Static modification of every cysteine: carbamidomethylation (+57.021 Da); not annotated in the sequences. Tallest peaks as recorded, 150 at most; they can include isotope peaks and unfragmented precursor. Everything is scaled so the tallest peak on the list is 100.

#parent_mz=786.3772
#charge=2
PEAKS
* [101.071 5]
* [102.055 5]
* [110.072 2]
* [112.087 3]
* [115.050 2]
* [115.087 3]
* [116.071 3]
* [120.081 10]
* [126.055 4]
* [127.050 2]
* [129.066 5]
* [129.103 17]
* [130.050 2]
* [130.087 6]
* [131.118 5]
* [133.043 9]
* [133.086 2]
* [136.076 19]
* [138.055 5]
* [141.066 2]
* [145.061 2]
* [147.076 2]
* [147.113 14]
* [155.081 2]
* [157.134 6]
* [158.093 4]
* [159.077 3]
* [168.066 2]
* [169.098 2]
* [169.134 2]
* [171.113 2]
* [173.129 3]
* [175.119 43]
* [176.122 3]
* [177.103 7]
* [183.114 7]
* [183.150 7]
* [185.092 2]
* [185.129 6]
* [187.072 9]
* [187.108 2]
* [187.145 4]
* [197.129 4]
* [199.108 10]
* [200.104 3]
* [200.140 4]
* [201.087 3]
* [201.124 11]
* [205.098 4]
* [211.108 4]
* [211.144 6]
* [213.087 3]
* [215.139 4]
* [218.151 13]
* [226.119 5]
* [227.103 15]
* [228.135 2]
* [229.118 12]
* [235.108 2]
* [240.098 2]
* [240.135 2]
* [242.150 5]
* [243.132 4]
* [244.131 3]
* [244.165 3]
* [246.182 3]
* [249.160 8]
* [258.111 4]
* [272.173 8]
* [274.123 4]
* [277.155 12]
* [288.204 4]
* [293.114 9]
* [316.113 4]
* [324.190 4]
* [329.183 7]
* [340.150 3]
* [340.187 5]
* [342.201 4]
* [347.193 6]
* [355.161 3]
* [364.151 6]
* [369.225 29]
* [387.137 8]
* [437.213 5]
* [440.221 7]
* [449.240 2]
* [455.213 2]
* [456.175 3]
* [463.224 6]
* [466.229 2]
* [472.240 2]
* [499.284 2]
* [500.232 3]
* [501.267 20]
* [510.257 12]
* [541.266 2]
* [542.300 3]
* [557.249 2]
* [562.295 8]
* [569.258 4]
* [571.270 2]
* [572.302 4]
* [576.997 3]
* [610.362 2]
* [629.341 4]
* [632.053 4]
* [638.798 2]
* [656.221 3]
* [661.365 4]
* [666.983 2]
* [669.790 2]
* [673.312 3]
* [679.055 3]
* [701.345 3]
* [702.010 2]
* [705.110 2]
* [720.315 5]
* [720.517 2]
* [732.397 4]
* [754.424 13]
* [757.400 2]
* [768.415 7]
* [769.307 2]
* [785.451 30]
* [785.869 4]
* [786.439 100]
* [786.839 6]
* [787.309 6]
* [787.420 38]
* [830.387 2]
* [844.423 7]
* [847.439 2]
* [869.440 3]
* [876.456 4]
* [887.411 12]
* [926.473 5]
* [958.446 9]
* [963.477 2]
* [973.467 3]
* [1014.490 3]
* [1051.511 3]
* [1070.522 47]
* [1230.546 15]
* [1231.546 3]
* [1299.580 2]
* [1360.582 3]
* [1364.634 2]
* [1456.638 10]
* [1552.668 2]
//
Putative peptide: EVLCPESQSPNGVR - high, 99%
PTMs: only the fixed ones
Source protein: Ribosomal RNA processing protein 1 homolog B (RRP1B, Q14684)
Location: 152-165
Taxon: Homo sapiens
Peak assignments: 101.071: imm(Q), 102.055: a1, 112.087: imm(R-NH3), 133.043: imm(C(cam)), 158.093: y1-NH3, 175.119: y1, 176.122: y1 iso1, 201.124: a2, 211.108: b2-H2O, 229.118: b2, 324.190: b3-H2O, 342.201: b3, 542.300: y5, 629.341: y6, 757.400: y7, 844.423: y8, 973.467: y9, 1070.522: y10, 1230.546: y11, 1231.546: y11 iso1

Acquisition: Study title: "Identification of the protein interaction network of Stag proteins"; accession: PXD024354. Material from Homo sapiens was analysed. Recorded for this sample: strain: HCT116 RAD21-mAID-mClover OsTIR1; material: chromatin-bound protein immunoprecipitate. The protease used was trypsin. Spectrometer: Q Exactive. Processing: isotope clusters collapsed and converted to charge 1; other peaks left as measured.